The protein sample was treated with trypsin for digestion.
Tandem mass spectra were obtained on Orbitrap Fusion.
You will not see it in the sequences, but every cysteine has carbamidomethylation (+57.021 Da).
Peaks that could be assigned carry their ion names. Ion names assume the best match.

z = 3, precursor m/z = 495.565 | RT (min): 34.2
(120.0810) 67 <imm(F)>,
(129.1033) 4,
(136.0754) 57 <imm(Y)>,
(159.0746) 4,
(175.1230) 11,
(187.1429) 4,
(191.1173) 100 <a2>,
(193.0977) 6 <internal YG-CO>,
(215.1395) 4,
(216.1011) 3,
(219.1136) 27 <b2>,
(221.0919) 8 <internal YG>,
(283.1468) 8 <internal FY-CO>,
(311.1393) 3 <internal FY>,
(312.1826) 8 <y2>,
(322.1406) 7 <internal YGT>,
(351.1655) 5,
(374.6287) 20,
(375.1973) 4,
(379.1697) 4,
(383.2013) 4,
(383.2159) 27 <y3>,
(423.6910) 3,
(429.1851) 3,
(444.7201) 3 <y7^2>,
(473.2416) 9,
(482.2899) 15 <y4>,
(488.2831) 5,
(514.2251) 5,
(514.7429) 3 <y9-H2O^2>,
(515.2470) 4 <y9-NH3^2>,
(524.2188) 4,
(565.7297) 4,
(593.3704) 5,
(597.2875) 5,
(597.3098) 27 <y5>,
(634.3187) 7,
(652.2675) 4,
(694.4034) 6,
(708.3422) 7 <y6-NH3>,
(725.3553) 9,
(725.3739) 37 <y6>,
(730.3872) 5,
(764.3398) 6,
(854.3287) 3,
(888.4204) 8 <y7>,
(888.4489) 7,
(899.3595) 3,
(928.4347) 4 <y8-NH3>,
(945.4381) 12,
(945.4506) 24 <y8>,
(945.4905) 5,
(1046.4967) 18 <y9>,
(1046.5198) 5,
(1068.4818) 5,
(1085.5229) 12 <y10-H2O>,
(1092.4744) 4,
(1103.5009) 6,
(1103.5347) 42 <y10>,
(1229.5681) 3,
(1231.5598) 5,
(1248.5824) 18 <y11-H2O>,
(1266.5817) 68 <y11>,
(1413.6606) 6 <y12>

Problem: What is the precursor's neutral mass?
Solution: (m/z − 1.00728) × 3 = 1483.673 Da.

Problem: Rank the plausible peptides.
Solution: AFYGTGYQDVAHR
Est. probability: 0.99

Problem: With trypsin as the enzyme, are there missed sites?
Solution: No.

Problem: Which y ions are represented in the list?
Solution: y2, y3, y4, y5, y6, y7, y8, y9, y10, y11 and y12.